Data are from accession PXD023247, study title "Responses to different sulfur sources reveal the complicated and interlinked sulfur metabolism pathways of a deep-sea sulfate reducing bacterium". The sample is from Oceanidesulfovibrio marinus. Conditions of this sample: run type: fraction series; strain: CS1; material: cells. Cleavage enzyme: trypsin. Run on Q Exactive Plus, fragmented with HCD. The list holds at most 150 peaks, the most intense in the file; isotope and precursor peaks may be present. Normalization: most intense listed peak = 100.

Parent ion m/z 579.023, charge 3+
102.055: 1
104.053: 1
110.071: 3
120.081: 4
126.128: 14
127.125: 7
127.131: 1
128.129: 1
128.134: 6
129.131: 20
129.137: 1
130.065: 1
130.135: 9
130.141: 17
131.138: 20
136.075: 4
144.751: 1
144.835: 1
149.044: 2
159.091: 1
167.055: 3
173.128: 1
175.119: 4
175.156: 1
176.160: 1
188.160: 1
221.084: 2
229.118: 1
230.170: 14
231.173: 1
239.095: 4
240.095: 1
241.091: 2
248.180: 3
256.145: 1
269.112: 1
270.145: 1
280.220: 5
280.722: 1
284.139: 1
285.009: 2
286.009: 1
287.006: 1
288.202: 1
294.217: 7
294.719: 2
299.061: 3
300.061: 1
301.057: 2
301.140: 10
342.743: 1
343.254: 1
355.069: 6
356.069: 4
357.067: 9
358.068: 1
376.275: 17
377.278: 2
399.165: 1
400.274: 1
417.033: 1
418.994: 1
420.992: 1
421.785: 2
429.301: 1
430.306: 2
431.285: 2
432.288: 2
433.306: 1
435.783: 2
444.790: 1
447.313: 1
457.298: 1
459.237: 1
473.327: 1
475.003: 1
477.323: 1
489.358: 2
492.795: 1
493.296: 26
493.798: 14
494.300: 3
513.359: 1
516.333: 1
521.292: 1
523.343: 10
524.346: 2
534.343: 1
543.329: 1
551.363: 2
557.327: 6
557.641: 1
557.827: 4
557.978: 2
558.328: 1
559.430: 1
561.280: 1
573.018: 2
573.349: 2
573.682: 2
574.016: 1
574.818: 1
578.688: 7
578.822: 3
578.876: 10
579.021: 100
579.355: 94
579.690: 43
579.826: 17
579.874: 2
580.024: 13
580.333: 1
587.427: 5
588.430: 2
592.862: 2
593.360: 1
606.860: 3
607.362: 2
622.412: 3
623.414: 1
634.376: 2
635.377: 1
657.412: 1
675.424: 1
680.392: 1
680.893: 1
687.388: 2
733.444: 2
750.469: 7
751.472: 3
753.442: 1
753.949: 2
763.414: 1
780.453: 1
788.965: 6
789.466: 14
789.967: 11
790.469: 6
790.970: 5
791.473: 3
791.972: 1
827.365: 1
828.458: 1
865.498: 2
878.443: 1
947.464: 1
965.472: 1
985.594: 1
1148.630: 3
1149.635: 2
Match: (tmt)-K(tmt)PWDQVFK(tmt), almost certain, 99%
Formula: C75[13C]12H134N15[15N]3O18
Theoretical neutral mass: 1734.0437 Da
Share of listed intensity explained: 69%
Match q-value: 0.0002
Source protein: Type IV pilus secretin PilQ (pilQ, A0A6P1ZIH4)
Residues: 120-127
Neutral mass: 1734.047 Da
Labelled peaks: {"120.081": "imm. F", "126.128": "reporter", "127.125": "reporter", "127.131": "reporter", "128.129": "reporter", "128.134": "reporter", "129.131": "reporter", "129.137": "reporter", "130.135": "reporter", "130.141": "reporter", "131.138": "reporter", "159.091": "imm. W", "230.170": "cleaved tag", "231.173": "cleaved tag M+1", "294.217": "b1++", "294.719": "b1++ M+1", "342.743": "b2++", "376.275": "y1", "377.278": "y1 M+1", "399.165": "internal-PWD", "435.783": "b3++", "493.296": "b4++", "493.798": "b4++ M+1", "494.300": "b4++ M+2", "523.343": "y2", "524.346": "y2 M+1", "557.327": "b5++", "557.827": "b5++ M+1", "558.328": "b5++ M+2", "559.430": "a1", "573.018": "p-H2O+++", "573.349": "p-NH3+++", "573.682": "p-NH3+++ M+1", "574.016": "p-NH3+++ M+2", "574.818": "y7++", "579.021": "p+++", "579.355": "p+++ M+1", "579.690": "p+++ M+2", "580.024": "p+++ M+3", "587.427": "b1", "588.430": "b1 M+1", "606.860": "b6++", "607.362": "b6++ M+1", "622.412": "y3", "623.414": "y3 M+1", "680.392": "b7++", "680.893": "b7++ M+1", "733.444": "y4-NH3", "750.469": "y4", "751.472": "y4 M+1", "865.498": "y5", "985.594": "b4", "1148.630": "y7", "1149.635": "y7 M+1"}